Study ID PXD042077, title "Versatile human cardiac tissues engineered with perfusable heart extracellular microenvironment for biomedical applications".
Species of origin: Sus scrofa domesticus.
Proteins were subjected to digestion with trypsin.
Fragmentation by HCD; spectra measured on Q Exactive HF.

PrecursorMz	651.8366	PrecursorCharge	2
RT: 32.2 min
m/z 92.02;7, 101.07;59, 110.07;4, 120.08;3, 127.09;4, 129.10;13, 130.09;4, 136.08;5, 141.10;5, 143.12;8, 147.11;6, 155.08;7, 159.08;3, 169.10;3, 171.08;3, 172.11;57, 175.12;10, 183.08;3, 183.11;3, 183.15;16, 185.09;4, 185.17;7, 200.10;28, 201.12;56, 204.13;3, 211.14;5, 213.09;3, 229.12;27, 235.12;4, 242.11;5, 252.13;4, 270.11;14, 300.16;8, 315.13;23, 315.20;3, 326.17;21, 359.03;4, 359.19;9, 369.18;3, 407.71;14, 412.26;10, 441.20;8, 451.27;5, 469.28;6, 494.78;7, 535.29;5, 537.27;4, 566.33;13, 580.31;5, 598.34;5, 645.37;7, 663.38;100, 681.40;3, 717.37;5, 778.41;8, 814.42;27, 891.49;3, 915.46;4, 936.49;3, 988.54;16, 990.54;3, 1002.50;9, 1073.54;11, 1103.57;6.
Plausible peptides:
- [+57.0215]-AADPIDPPGPPAK (0.35)
Observed mass: 1301.659 Da
Fragment annotation: a1 101.07; int PG-CO 127.09; y1-H2O 129.10; y1-NH3 130.09; int PA-CO 141.10; y1 147.11; int PG 155.08; int PA 169.10; a2 172.11; int PI-CO 183.15; int DP-CO 185.09; b2 200.10; y2-NH3 201.12; int PI 211.14; int DP 213.09; int ID 229.12; int PPG 252.13; b3 315.13; y3 315.20; int DPI 326.17; y4 412.26; int DPID 441.20; y5 469.28; y10(2+) 494.78; y6 566.33; y7 663.38; y8 778.41; y9 891.49; y10 988.54; y11 1103.57